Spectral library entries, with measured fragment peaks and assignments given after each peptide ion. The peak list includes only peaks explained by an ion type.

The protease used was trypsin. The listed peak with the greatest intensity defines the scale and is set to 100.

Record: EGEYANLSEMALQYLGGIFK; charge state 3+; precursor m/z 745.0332
101.0714 6 immonium Q
102.0554 13 a1
104.0533 28 immonium M
120.0813 11 immonium F
129.1024 11 y1-H2O
130.0865 6 y1-NH3
136.0760 68 immonium Y
147.1130 17 y1
157.1336 4 internal-AL-CO
169.0610 12 b2-H2O
185.1286 6 internal-AL
187.0715 5 b2
199.0718 6 internal-SE-H2O
200.1398 7 internal-NL-CO
217.0821 6 internal-SE
228.1348 19 internal-NL
242.1507 20 internal-LQ
276.1709 4 y2-H2O
277.1547 5 y2-NH3
294.1815 60 y2
298.1038 6 b3-H2O
316.1144 12 b3
341.2181 5 internal-LGGI
349.1525 5 internal-YAN
391.1975 4 internal-YLGG
405.2144 5 internal-LQY
407.2660 7 y3
461.1668 19 b4-H2O
464.2877 30 y4
521.3087 85 y5
532.2029 13 b5-H2O
634.3924 64 y6
647.2357 12 b6-NH3
664.2548 5 b6
759.3305 38 b7-H2O
760.3207 22 b7-NH3
777.3412 14 b7
797.4557 100 y7
846.3645 7 b8-H2O
908.4886 43 y8-NH3
925.5146 58 y8
975.4077 12 b9-H2O
993.4155 26 b9
1038.5973 52 y9
1109.6393 25 y10
1124.4536 7 b10
1177.4835 5 b11-H2O
1195.4916 14 b11
1240.6720 13 y11
Assignment confidence: 99%

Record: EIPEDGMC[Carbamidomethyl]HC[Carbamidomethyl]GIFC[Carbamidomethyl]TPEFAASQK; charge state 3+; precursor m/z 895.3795
120.0805 24 immonium F
129.1020 20 y1-H2O
147.1126 6 y1
199.1070 21 internal-TP
215.1387 100 a2
227.1020 25 internal-PE
243.1331 10 b2
342.1279 9 internal-PED
362.2021 11 y3
399.1505 6 internal-PEDG
433.2373 9 y4
439.2231 9 y8^2
504.2744 8 y5
651.3436 19 y6
814.6678 11 y21^3
877.4384 79 y8
978.4819 23 y9
1108.4580 7 y19^2
1108.9573 16 y19^2 M+1
1138.5065 23 y10
1221.4955 42 y21^2
1285.5955 27 y11
Assignment confidence: 99%